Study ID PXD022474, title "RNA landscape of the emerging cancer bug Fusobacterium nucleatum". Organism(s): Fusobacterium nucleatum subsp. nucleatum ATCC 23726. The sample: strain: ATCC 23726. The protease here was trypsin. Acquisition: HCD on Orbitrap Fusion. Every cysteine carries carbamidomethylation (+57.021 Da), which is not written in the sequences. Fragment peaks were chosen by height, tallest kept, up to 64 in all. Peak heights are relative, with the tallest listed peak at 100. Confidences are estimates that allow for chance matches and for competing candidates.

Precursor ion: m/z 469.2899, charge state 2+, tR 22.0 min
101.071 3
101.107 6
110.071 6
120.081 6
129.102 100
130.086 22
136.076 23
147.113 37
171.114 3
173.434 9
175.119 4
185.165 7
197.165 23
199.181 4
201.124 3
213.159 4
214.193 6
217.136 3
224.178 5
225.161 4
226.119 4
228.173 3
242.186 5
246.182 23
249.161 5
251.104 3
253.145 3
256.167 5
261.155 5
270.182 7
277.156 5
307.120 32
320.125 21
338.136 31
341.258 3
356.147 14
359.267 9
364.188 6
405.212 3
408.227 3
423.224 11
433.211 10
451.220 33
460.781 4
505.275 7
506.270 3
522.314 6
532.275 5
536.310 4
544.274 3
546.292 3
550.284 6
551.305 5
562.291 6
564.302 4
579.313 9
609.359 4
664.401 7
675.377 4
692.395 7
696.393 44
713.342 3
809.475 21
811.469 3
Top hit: KISSYLVK
Confidence: 99%
Modified residues: none; Molecular formula: C44H76N10O12; Calculated monoisotopic mass: 936.5644 Da; Intensity explained: 65%; Cleavages seen: 6 of 7; Source protein: N-acetylglucosamine-6-phosphate deacetylase (nagA, D5RCG4); Location: 82-89; Order not fixed by the main ion series: S4-Y5
Peak identities: 147.113 y1, 246.182 y2, 359.267 y3, 609.359 y5, 696.393 y6, 809.475 y7, 242.186 b2, 579.313 b5, 692.395 b6, 129.102 y1-H2O, 130.086 y1-NH3, 228.173 y2-H2O, 341.258 y3-H2O, 224.178 b2-H2O, 225.161 b2-NH3, 562.291 b5-NH3, 675.377 b6-NH3, 101.107 a1, 214.193 a2, 664.401 a6, 460.781 parent-NH3²⁺, 320.125 internal SSY-H2O, 338.136 internal SSY, 364.188 internal SYL, 451.220 internal ISSY, 136.076 imm. Y